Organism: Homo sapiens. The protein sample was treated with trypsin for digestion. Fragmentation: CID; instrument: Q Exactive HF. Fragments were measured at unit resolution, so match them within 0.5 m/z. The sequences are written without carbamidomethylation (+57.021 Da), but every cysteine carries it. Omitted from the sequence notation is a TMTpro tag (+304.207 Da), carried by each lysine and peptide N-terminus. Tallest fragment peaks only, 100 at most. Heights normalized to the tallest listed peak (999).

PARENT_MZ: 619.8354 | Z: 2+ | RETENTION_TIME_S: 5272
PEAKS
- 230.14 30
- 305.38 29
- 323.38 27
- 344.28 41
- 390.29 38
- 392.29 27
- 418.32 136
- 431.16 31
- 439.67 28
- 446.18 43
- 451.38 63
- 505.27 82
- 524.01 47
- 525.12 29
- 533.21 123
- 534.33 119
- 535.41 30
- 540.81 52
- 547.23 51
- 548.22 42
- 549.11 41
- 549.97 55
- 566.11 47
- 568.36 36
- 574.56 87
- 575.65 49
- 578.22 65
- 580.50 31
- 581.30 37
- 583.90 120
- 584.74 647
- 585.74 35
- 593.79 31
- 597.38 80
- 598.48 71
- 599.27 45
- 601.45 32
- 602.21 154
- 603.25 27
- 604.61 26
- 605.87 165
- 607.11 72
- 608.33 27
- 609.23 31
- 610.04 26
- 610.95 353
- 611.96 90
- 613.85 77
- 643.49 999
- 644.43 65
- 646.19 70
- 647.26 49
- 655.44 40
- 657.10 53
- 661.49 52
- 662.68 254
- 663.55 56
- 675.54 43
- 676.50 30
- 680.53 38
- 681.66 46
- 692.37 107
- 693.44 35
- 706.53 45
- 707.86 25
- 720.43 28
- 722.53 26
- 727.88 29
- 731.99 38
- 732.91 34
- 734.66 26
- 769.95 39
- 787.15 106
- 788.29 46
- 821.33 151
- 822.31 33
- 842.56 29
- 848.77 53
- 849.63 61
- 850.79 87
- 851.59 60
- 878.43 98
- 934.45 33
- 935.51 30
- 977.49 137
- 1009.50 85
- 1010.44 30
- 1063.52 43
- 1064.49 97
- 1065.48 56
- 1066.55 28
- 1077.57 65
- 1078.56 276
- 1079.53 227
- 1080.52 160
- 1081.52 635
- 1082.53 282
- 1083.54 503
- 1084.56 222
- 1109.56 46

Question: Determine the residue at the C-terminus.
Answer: Arginine, i.e. R.

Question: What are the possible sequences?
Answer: LCNWVSR
Certainty: probable, 95%

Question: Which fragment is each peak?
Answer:
mz,ion
390.29,a1
418.32,b1
547.23,y4
578.22,b2
610.95,precursor-H2O²⁺
692.37,b3
693.44,b3 isotope
821.33,y6
822.31,y6 isotope
878.43,b4
977.49,b5
1064.49,b6
1065.48,b6 isotope

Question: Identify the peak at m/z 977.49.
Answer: Identity of m/z 977.49: b5 - the first 5 residues (LCNWV), charge 1+.